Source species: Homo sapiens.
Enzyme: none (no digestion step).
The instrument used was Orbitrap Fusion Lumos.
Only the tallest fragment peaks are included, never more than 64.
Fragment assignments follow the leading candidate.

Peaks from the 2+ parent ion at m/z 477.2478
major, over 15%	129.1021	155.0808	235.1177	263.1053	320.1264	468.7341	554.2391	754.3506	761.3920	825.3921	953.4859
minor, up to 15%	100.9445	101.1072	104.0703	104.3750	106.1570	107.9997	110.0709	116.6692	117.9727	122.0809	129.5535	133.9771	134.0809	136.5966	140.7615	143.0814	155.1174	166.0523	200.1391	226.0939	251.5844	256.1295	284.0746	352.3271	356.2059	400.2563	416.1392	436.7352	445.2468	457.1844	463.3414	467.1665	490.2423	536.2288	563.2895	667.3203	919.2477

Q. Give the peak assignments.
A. 166.0523 is y1, 263.1053 is y2, 320.1264 is y3, 457.1844 is y4, 554.2391 is y5, 667.3203 is y6, 754.3506 is y7, 825.3921 is y8, 200.1391 is b2, 400.2563 is b4, 256.1295 is y3-CH4SO, 490.2423 is y5-CH4SO, 761.3920 is y8-CH4SO, 101.1072 is a1, 445.2468 is precursor-CH4SO 2+, 468.7341 is precursor-NH3 2+, 953.4859 is precursor, 155.0808 is int. GP, 235.1177 is int. PH, 110.0709 is imm H

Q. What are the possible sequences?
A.
- KASLPHGPM[+15.9949], confident

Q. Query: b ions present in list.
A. b2 and b4.

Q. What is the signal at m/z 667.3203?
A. The ion observed at m/z 667.3203 is y6. It represents the last 6 residues (LPHGPM), charge 1+.